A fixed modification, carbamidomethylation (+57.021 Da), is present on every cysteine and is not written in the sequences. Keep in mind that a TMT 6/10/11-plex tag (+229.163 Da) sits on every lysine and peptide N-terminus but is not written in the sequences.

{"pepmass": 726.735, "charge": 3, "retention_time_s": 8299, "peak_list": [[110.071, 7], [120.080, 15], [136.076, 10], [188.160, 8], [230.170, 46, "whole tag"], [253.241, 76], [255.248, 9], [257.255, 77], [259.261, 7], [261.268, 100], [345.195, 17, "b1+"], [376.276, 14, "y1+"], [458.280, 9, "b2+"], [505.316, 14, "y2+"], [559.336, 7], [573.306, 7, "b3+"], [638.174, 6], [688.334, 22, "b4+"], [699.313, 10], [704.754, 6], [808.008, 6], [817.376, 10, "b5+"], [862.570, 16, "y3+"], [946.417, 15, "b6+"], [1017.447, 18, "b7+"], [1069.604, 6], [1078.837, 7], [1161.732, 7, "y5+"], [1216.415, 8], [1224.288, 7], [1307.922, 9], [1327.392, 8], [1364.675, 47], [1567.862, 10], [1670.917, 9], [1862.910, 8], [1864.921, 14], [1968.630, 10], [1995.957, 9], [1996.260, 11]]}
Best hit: DIDDEEAWIKEK 99%
Mods: only the fixed ones
Chemical formula: C89[13C]12H159N18[15N]3O31
Cleavages seen: 10 of 11
Residues the ladder does not order: W8-I9

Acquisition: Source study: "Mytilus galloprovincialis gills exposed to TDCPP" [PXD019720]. Sample from Mytilus galloprovincialis. The sample: run type: fraction series; material: gills; mixed conditions: control, solvent control (acetone) and TDCPP 10 µg/L at 7 and 28 days; extract: high pH reversed-phase peptide fraction; fraction: fraction 3. Proteins were subjected to digestion with trypsin. The instrument in this experiment was LTQ Orbitrap Elite.